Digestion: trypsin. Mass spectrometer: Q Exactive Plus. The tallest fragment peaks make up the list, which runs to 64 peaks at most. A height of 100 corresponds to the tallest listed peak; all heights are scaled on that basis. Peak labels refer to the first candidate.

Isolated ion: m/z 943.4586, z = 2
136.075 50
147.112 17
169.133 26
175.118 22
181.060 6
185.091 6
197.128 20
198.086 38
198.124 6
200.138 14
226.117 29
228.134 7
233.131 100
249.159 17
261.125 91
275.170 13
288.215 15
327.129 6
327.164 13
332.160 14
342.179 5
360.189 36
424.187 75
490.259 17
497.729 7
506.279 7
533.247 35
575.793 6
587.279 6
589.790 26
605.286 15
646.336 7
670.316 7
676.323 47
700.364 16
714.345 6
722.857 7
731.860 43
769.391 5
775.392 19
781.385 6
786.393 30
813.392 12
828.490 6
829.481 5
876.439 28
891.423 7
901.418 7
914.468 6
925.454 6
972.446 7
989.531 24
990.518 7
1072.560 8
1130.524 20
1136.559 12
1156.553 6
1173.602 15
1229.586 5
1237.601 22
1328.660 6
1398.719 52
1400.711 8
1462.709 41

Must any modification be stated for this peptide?
Yes, it is modified: oxidation on M1 and oxidation on M7.

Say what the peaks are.
imm Y 136.075
y1+ 147.112
b2-CH4SO+ 197.128
PQ-CO internal 198.124
y2-H2O+ 200.138
PQ internal 226.117
a2+ 233.131
b2+ 261.125
y3+ 275.170
PQT internal 327.164
b3-CH4SO+ 360.189
b3+ 424.187
y5+ 490.259
y6-H2O+ 587.279
y6+ 605.286
y7+ 676.323
y14-H2O++ 722.857
y14++ 731.860
y8+ 775.392
y15++ 813.392
y9+ 876.439
y11-CH4SO+ 1072.560
y11+ 1136.559
y12-CH4SO+ 1173.602
y12+ 1237.601
y14-CH4SO+ 1398.719
y14+ 1462.709

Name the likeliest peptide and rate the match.
M[Oxidation]IYPQTM[Oxidation]LTVADNTGAK [99%]

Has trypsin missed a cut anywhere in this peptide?
Missed cleavages: none.

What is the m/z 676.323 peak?
The signal at m/z 676.323 is annotated y7+: the last 7 residues (ADNTGAK), charge 1+.

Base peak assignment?
The annotation at m/z 233.131 is a2+, which stands for the first 2 residues (MI), charge 1+, minus CO.